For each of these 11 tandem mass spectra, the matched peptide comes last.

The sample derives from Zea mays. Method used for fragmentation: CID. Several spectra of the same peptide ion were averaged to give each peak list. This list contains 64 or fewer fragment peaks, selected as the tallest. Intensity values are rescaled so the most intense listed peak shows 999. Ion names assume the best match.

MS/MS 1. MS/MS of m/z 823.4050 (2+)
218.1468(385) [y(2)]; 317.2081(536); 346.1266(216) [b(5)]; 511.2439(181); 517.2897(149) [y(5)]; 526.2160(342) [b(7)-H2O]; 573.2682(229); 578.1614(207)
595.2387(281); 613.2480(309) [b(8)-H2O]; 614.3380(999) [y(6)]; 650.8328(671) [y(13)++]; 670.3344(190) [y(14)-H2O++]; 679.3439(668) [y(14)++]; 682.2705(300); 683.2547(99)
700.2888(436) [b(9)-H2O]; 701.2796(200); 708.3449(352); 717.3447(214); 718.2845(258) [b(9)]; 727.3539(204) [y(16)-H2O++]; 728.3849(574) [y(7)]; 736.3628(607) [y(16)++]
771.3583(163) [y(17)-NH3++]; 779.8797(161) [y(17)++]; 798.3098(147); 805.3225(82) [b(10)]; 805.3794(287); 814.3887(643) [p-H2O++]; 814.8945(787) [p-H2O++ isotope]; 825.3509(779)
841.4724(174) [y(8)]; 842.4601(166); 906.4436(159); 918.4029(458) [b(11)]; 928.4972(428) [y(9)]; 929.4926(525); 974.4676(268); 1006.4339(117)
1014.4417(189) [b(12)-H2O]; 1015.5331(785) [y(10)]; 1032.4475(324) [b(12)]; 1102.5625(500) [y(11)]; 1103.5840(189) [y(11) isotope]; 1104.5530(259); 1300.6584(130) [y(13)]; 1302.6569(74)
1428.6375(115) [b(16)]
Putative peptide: SSGGGPTSSSLNPAEVAK
Posterior probability: 99%
Mods: none; Chemical formula: C67H112N20O28; Calculated monoisotopic mass: 1644.7955 Da

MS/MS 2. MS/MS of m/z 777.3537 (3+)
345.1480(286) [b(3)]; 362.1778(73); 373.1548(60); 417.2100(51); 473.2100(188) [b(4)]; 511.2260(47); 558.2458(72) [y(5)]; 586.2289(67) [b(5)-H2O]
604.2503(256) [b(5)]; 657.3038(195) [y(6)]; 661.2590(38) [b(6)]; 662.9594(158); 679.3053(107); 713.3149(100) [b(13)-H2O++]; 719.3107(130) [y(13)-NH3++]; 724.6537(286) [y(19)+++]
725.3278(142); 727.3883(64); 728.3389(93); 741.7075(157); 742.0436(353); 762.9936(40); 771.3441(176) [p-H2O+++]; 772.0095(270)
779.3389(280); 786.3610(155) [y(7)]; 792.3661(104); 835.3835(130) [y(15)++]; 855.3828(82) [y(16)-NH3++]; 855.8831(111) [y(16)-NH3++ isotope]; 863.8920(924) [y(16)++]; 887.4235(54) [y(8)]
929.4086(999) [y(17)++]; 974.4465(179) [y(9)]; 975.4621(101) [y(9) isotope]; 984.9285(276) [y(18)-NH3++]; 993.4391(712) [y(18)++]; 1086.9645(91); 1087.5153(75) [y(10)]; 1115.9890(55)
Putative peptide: TGWQMGNTTEHLSTEVNDGPR
Posterior probability: 90%
Mods: none; Chemical formula: C96H148N30O36S; Calculated monoisotopic mass: 2329.0393 Da

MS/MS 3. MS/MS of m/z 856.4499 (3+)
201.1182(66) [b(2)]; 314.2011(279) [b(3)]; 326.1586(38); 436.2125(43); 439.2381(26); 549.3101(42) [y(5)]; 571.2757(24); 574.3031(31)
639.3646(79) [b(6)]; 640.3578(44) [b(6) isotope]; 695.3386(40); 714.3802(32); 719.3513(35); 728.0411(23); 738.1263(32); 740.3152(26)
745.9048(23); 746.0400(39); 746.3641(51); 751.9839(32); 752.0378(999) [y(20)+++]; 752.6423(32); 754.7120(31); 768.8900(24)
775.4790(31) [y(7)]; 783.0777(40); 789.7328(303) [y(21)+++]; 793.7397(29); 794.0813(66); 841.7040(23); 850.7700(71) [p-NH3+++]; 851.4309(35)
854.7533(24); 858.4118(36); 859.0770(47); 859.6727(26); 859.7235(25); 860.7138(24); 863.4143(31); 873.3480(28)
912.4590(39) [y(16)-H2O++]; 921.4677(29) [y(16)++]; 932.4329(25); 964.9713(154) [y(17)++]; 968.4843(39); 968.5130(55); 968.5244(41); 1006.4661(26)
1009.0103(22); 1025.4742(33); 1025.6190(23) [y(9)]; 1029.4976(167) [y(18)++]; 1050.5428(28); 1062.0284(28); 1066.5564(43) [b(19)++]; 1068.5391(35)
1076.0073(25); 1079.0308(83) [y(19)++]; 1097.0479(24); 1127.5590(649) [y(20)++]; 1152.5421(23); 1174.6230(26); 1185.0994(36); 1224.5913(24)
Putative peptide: SLLPVESETDDLQDHIIILGFGR
Posterior probability: 90%
Mods: none; Chemical formula: C114H183N29O38; Calculated monoisotopic mass: 2566.3279 Da

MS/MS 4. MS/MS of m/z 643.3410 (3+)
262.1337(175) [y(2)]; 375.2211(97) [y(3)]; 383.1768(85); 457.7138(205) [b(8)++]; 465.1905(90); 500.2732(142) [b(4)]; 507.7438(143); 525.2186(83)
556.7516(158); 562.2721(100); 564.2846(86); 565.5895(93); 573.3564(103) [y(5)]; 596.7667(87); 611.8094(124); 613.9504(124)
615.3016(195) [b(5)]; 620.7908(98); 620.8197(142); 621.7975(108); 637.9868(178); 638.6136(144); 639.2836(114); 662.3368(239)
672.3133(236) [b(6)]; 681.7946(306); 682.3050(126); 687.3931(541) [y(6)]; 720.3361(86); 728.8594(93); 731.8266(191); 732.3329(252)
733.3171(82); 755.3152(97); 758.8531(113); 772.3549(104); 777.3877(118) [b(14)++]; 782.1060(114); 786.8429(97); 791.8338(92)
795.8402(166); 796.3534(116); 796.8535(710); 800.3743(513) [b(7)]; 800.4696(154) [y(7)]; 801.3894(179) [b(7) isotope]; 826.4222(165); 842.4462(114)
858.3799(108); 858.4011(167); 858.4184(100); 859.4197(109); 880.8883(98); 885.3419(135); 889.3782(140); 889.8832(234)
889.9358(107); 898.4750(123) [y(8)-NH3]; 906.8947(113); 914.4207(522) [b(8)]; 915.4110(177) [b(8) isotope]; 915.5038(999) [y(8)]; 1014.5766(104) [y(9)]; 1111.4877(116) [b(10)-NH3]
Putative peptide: RLTEN[Deamidated]GQNVDLNVVLDK
Posterior probability: 99%
Mods: deamidation on N5; Chemical formula: C81H138N24O30; Calculated monoisotopic mass: 1927.0011 Da

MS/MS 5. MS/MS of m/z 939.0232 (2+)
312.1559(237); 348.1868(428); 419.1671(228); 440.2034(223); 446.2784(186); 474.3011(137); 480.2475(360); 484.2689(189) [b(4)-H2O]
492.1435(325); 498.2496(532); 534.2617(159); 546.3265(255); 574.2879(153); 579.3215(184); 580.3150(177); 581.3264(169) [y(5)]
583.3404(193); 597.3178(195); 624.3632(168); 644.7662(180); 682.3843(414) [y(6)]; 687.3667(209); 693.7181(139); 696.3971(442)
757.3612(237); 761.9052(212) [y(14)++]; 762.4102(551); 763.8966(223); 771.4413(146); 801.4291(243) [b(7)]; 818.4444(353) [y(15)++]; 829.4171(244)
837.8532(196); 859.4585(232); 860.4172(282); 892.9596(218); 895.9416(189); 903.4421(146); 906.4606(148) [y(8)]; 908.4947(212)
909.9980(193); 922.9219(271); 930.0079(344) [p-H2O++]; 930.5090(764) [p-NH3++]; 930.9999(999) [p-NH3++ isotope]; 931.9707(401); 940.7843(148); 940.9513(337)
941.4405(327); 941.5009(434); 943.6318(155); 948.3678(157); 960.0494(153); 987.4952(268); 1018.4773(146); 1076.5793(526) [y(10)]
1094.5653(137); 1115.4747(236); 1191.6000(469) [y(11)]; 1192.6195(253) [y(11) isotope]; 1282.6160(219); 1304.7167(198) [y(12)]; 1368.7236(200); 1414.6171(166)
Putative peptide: QLLFALDGLHSTGIVHR
Posterior probability: 90%
Mods: none; Chemical formula: C85H137N25O23; Calculated monoisotopic mass: 1876.0319 Da

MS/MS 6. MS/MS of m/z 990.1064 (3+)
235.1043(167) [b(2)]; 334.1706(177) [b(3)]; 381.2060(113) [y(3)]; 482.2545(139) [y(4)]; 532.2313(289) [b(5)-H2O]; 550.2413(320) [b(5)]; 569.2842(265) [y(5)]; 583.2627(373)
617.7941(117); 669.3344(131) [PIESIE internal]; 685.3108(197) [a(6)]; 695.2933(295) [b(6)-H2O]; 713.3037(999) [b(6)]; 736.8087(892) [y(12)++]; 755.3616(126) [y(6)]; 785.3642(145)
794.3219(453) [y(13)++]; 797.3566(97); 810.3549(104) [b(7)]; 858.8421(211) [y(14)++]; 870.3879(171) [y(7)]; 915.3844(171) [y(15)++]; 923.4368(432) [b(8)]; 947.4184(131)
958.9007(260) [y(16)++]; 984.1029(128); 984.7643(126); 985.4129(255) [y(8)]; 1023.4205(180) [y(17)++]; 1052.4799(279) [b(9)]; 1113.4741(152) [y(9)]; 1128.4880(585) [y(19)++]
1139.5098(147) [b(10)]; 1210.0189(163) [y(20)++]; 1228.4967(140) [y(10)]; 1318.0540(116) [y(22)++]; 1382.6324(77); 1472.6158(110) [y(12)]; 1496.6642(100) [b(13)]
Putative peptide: SFVSEYPIESIEDPFDQDDWSTYAK
Posterior probability: 99%
Mods: none; Chemical formula: C135H186N28O48; Calculated monoisotopic mass: 2967.2974 Da; Protein: Enolase 1 (ENO1, P26301)

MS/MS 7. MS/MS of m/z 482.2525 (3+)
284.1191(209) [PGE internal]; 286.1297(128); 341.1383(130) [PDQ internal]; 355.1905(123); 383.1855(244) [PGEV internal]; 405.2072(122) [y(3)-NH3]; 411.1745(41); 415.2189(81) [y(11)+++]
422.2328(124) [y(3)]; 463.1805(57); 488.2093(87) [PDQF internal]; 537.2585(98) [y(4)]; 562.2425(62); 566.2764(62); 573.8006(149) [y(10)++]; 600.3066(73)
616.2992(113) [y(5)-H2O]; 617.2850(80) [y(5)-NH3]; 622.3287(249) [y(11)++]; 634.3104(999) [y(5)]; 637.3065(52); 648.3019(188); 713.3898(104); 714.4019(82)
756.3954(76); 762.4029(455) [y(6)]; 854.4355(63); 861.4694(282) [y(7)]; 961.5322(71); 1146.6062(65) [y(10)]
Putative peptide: SNPGEVVKPDQFK
Posterior probability: 99%
Mods: none; Chemical formula: C64H101N17O21; Calculated monoisotopic mass: 1443.7358 Da

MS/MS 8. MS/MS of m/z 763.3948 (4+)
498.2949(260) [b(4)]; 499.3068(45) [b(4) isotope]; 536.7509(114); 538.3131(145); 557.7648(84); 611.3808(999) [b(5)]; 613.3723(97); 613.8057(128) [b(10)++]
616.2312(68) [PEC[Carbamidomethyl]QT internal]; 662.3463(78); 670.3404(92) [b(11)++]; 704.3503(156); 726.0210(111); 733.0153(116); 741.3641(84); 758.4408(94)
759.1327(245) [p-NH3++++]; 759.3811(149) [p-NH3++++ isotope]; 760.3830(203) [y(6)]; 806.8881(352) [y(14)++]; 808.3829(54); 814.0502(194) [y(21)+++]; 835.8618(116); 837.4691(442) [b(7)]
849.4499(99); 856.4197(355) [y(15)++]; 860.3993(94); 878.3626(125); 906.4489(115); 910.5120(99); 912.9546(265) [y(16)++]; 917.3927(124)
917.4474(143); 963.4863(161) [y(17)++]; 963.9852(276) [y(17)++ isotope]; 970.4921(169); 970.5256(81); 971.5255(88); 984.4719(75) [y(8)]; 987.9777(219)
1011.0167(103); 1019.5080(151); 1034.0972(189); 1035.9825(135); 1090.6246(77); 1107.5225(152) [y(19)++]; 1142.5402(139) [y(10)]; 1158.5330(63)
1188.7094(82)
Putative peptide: RIDLLPEC[Carbamidomethyl]QTLVDELLASHSTDLQQR
Posterior probability: 90%
Mods: carbamidomethylation on C8; Chemical formula: C129H216N38O45S; Calculated monoisotopic mass: 3049.5502 Da

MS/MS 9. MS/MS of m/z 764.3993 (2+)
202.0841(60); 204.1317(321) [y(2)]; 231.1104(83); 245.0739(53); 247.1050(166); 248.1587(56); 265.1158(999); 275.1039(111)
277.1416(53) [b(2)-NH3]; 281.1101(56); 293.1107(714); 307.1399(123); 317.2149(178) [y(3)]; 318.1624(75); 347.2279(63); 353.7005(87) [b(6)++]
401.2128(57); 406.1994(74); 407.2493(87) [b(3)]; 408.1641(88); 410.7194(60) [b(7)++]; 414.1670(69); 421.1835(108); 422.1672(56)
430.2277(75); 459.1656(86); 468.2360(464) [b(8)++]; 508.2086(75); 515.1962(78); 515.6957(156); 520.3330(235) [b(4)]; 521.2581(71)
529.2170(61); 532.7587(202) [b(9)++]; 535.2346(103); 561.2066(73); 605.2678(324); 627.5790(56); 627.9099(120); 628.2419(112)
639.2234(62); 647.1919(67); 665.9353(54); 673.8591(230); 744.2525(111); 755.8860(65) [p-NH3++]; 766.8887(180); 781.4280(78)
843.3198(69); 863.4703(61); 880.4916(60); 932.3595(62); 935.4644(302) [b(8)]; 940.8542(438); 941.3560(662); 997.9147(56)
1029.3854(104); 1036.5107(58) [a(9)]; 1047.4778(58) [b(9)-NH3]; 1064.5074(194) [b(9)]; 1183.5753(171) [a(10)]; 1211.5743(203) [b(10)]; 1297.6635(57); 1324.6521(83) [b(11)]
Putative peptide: RHIIGENDEFIGK
Posterior probability: 99%
Mods: none; Chemical formula: C67H106N20O21; Calculated monoisotopic mass: 1526.7841 Da

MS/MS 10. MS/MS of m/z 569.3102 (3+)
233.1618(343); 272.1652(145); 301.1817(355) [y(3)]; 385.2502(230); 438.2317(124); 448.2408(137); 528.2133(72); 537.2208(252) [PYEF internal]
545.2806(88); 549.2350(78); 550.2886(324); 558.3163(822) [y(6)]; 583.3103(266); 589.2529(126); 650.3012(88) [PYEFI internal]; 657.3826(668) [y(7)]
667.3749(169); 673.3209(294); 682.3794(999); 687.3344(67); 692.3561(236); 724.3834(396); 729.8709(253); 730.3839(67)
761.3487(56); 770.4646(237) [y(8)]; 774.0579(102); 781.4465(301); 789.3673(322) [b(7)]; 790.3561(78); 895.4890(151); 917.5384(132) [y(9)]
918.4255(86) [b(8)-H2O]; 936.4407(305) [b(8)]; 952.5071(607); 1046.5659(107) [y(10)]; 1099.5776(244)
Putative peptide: SIAQPYEFIVGSLPGK
Posterior probability: 90%
Mods: none; Chemical formula: C80H124N18O23; Calculated monoisotopic mass: 1704.9087 Da

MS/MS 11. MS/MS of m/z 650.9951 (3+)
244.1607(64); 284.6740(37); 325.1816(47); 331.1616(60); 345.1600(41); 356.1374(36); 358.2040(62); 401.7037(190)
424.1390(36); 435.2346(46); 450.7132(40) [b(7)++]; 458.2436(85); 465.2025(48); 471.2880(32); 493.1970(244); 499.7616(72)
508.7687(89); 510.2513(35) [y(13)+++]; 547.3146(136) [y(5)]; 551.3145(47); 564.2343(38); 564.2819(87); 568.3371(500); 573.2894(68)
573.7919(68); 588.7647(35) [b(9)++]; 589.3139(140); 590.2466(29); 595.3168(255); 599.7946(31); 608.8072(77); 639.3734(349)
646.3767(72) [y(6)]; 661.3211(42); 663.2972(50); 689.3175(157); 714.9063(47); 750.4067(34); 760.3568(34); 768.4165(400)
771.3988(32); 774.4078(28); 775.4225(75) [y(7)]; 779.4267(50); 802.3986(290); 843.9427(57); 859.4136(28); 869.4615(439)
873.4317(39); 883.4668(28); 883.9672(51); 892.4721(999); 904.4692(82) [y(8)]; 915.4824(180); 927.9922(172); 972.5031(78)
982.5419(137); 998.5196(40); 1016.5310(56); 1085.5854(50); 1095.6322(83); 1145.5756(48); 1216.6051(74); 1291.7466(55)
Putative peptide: REHLYNSFEEVPGVFK
Posterior probability: 90%
Mods: none; Chemical formula: C90H131N23O26; Calculated monoisotopic mass: 1949.9636 Da